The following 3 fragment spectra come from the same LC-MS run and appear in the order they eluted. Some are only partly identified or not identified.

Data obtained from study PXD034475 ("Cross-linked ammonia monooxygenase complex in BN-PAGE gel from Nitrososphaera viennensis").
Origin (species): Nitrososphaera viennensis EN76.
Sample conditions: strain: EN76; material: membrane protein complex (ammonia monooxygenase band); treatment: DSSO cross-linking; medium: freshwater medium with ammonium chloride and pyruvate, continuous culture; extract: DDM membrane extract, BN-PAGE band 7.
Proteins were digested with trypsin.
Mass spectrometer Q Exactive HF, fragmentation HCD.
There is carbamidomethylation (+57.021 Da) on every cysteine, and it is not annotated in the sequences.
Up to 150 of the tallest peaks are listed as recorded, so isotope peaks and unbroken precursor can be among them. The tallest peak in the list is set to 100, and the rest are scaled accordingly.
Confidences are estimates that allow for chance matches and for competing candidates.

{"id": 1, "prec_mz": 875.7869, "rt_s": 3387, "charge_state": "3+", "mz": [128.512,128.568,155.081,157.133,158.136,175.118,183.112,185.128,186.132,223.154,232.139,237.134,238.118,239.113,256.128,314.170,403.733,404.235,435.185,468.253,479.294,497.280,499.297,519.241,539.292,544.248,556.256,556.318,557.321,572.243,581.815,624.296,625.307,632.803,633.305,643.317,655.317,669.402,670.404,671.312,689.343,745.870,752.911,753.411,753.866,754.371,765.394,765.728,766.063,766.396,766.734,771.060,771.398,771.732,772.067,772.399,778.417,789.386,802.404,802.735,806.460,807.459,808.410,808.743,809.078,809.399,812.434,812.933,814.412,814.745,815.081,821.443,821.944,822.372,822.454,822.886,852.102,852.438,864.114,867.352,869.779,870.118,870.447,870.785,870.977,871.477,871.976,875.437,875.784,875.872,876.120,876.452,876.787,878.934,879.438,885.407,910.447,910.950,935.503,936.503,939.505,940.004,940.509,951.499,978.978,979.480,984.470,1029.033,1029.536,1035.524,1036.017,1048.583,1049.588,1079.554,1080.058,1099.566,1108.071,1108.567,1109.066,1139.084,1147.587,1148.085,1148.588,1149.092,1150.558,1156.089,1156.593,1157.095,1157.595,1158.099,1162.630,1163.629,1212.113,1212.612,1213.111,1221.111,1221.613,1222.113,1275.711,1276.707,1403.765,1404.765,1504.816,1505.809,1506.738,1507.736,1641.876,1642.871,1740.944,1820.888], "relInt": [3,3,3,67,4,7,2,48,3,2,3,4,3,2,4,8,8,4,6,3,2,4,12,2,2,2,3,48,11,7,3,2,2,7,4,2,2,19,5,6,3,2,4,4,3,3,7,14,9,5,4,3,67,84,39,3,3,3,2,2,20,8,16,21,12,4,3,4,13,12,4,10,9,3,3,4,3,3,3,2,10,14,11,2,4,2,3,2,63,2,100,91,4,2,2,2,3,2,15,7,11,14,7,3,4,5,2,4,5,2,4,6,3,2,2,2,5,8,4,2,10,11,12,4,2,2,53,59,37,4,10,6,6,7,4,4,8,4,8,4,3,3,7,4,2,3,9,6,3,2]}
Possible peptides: {"ALEPGTYH(+15.99)VHTQLNIEHIGPGLGR": "40%"}
Peak assignments: 175.118 y1, 232.139 y2, 499.297 y5, 556.318 y6, 669.402 y7, 806.460 y8, 403.733 y8^2, 935.503 y9, 1048.583 y10, 1162.630 y11, 581.815 y11^2, 1275.711 y12, 1403.765 y13, 1504.816 y14, 752.911 y14^2, 1641.876 y15, 821.443 y15^2, 1740.944 y16, 870.977 y16^2, 1029.033 y18^2, 1079.554 y19^2, 1108.071 y20^2, 1156.593 y21^2, 771.398 y21^3, 1221.111 y22^2, 814.412 y22^3, 852.102 y23^3, 185.128 b2, 314.170 b3, 885.407 b8, 984.470 b9, 789.386 b14^2, 910.447 b16^2, 978.978 b17^2, 1035.524 b18^2, 539.292 y6-17, 812.434 y15-18^2, 812.933 y15-17^2, 1147.587 y21-18^2, 1212.113 y22-18^2, 157.133 a2, 869.779 precursor-18^3, 875.784 precursor^3, 155.081 int PG, 237.134 int VH, 238.118 int PGT-18, 239.113 int HT, 256.128 int PGT, 572.243 int PGTYH(+15.99), 671.312 int PGTYH(+15.99)V, 158.136 a2+i, 186.132 b2+i, 404.235 y8^2+i, 557.321 y6+i, 670.404 y7+i, 753.411 y14^2+i, 771.732 y21^3+i, 772.067 y21^3+2i, 772.399 y21^3+3i, 807.459 y8+i, 814.745 y22^3+i, 815.081 y22^3+2i, 821.944 y15^2+i, 852.438 y23^3+i, 870.118 precursor-18^3+i, 870.447 precursor-18^3+2i, 870.785 precursor-18^3+3i, 871.477 y16^2+i, 871.976 y16^2+2i, 876.120 precursor^3+i, 876.452 precursor^3+2i, 876.787 precursor^3+3i, 910.950 b16^2+i, 936.503 y9+i, 979.480 b17^2+i, 1029.536 y18^2+i, 1036.017 b18^2+i, 1049.588 y10+i, 1080.058 y19^2+i, 1108.567 y20^2+i, 1109.066 y20^2+2i, 1148.085 y21-18^2+i, 1148.588 y21-18^2+2i, 1149.092 y21-18^2+3i, 1157.095 y21^2+i, 1157.595 y21^2+2i, 1158.099 y21^2+3i, 1163.629 y11+i, 1212.612 y22-18^2+i, 1213.111 y22-18^2+2i, 1221.613 y22^2+i, 1222.113 y22^2+2i, 1276.707 y12+i, 1404.765 y13+i, 1505.809 y14+i, 1642.871 y15+i

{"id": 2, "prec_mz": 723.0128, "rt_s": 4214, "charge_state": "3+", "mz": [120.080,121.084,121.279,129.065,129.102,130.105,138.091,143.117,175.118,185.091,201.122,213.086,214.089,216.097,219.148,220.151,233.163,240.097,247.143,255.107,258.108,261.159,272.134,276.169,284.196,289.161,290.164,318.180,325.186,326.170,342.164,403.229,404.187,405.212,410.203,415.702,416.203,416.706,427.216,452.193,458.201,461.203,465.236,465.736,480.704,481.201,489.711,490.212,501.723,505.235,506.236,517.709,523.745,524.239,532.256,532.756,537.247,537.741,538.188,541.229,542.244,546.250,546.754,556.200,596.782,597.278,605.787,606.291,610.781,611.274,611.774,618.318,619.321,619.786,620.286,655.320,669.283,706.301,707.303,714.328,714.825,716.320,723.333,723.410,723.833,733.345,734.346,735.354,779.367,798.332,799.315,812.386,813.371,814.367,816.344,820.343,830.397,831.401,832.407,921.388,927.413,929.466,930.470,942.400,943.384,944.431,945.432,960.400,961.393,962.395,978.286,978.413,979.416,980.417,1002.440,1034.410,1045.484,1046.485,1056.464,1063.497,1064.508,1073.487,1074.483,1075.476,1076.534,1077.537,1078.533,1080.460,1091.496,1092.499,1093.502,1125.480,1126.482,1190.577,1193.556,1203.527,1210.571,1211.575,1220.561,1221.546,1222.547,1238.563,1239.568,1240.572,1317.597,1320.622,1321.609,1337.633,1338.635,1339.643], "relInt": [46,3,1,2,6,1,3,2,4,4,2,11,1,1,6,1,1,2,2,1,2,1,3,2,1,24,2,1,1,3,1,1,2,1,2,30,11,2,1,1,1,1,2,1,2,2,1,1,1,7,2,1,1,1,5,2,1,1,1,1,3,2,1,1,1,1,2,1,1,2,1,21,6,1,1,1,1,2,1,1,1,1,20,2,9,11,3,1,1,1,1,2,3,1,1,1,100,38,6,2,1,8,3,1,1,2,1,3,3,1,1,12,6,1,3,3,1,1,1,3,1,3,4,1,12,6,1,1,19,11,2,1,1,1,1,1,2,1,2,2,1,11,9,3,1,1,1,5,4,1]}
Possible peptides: {"FKET(+27.99)GDNTGIFVPDITDNR": "85%"}
Mods: formylation on T4
Molecular formula: C94H143N25O34
Theoretical neutral mass: 2166.0229 Da
Taxon: Nitrososphaera viennensis
Peak assignments: 175.118 y1, 289.161 y2, 404.187 y3, 505.235 y4, 618.318 y5, 733.345 y6, 830.397 y7, 415.702 y7^2, 929.466 y8, 465.236 y8^2, 1076.534 y9, 276.169 b2, 405.212 b3, 706.301 b6, 820.343 b7, 921.388 b8, 461.203 b8^2, 978.413 b9, 489.711 b9^2, 1091.496 b10, 546.250 b10^2, 1238.563 b11, 619.786 b11^2, 1337.633 b12, 272.134 y2-17, 716.320 y6-17, 812.386 y7-18, 813.371 y7-17, 452.193 b8-18^2, 960.400 b9-18, 480.704 b9-18^2, 1073.487 b10-18, 537.247 b10-18^2, 537.741 b10-17^2, 1220.561 b11-18, 1221.546 b11-17, 610.781 b11-18^2, 611.274 b11-17^2, 1063.497 a10, 1210.571 a11, 185.091 int PD-28, 213.086 int PD, 216.097 int NT, 219.148 int FV-28, 233.163 int IF-28, 247.143 int FV, 261.159 int IF, 318.180 int GIF, 326.170 int PDI, 427.216 int PDIT, 542.244 int PDITD, 120.080 imm. F, 121.084 imm. F+i, 214.089 int PD+i, 220.151 int FV-28+i, 290.164 y2+i, 416.203 y7^2+i, 416.706 y7^2+2i, 465.736 y8^2+i, 481.201 b9-18^2+i, 490.212 b9^2+i, 506.236 y4+i, 546.754 b10^2+i, 611.774 b11-17^2+i, 619.321 y5+i, 620.286 b11^2+i, 707.303 b6+i, 734.346 y6+i, 735.354 y6+2i, 814.367 y7-17+i, 831.401 y7+i, 832.407 y7+2i, 930.470 y8+i, 979.416 b9+i, 980.417 b9+2i, 1064.508 a10+i, 1074.483 b10-18+i, 1077.537 y9+i, 1078.533 y9+2i, 1092.499 b10+i, 1093.502 b10+2i, 1211.575 a11+i, 1222.547 b11-17+i, 1239.568 b11+i, 1240.572 b11+2i, 1338.635 b12+i, 1339.643 b12+2i

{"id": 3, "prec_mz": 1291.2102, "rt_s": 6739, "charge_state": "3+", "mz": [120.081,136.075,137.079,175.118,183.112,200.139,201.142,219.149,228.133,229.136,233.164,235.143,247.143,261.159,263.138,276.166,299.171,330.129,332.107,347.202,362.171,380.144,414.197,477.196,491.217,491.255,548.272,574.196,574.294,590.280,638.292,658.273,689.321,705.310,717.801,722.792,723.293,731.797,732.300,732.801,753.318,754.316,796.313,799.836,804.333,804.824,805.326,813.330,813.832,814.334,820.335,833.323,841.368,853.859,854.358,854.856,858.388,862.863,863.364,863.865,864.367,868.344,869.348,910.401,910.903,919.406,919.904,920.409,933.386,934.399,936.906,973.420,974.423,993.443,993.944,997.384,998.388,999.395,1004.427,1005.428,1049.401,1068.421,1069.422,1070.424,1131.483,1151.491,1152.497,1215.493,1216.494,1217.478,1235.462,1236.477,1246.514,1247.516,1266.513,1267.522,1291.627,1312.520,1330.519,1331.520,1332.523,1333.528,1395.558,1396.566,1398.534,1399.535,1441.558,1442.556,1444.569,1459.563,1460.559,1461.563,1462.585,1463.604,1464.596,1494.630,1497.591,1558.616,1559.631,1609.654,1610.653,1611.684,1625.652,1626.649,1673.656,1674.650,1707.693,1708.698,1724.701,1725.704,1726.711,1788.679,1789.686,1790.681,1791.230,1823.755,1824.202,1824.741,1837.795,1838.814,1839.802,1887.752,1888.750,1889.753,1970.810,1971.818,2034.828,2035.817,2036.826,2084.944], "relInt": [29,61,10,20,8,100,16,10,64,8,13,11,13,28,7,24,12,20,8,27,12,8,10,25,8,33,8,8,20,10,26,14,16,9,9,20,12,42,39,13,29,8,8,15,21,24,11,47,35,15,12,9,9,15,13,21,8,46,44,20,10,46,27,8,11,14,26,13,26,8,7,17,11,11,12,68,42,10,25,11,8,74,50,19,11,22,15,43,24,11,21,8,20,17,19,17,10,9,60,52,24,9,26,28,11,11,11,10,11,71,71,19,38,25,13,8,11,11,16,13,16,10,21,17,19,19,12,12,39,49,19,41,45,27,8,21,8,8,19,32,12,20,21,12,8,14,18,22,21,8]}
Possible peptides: {"NIADSKNDN(+0.98)GTDSEYVIFVDDVEDFAEDDM(+15.99)GSATR": "95%"}
Mods: deamidation on N9 and oxidation on M30
Molecular formula: C160H239N41O69S
Theoretical neutral mass: 3870.6174 Da
Taxon: Nitrososphaera viennensis
Peak assignments: 175.118 y1, 276.166 y2, 347.202 y3, 491.255 y5, 638.292 y6, 753.318 y7, 868.344 y8, 997.384 y9, 1068.421 y10, 1215.493 y11, 1330.519 y12, 1459.563 y13, 1558.616 y14, 1673.656 y15, 1788.679 y16, 1887.752 y17, 2034.828 y18, 228.133 b2, 299.171 b3, 414.197 b4, 858.388 b8, 973.420 b9, 1131.483 b11, 1246.514 b12, 1462.585 b14, 731.797 b14^2, 1625.652 b15, 813.330 b15^2, 862.863 b16^2, 1837.795 b17, 919.406 b17^2, 574.294 y6-64, 689.321 y7-64, 933.386 y9-64, 1004.427 y10-64, 1151.491 y11-64, 1266.513 y12-64, 1395.558 y13-64, 1441.558 y13-18, 1494.630 y14-64, 1609.654 y15-64, 1823.755 y17-64, 1970.810 y18-64, 841.368 b8-17, 658.273 b13-18^2, 1444.569 b14-18, 722.792 b14-18^2, 804.824 b15-17^2, 1707.693 b16-17, 853.859 b16-18^2, 910.401 b17-18^2, 200.139 a2, 219.149 int FV-28, 233.164 int IF-28, 235.143 int YV-28, 247.143 int FV, 261.159 int IF, 263.138 int YV, 330.129 int VDD, 332.107 int DSE, 362.171 int FVD, 380.144 int SEY, 477.196 int FVDD, 120.081 imm. F, 136.075 imm. Y, 137.079 imm. Y+i, 201.142 a2+i, 229.136 b2+i, 723.293 b14-18^2+i, 732.300 b14^2+i, 732.801 b14^2+2i, 754.316 y7+i, 805.326 b15-17^2+i, 813.832 b15^2+i, 814.334 b15^2+2i, 854.358 b16-18^2+i, 854.856 b16-18^2+2i, 863.364 b16^2+i, 863.865 b16^2+2i, 864.367 b16^2+3i, 869.348 y8+i, 910.903 b17-18^2+i, 919.904 b17^2+i, 920.409 b17^2+2i, 974.423 b9+i, 998.388 y9+i, 999.395 y9+2i, 1005.428 y10-64+i, 1069.422 y10+i, 1070.424 y10+2i, 1152.497 y11-64+i, 1216.494 y11+i, 1247.516 b12+i, 1267.522 y12-64+i, 1331.520 y12+i, 1332.523 y12+2i, 1333.528 y12+3i, 1396.566 y13-64+i, 1442.556 y13-18+i, 1460.559 y13+i, 1461.563 y13+2i, 1559.631 y14+i, 1610.653 y15-64+i, 1626.649 b15+i, 1674.650 y15+i, 1708.698 b16-17+i, 1789.686 y16+i, 1790.681 y16+2i, 1838.814 b17+i, 1839.802 b17+2i, 1888.750 y17+i, 1889.753 y17+2i, 1971.818 y18-64+i, 2035.817 y18+i, 2036.826 y18+2i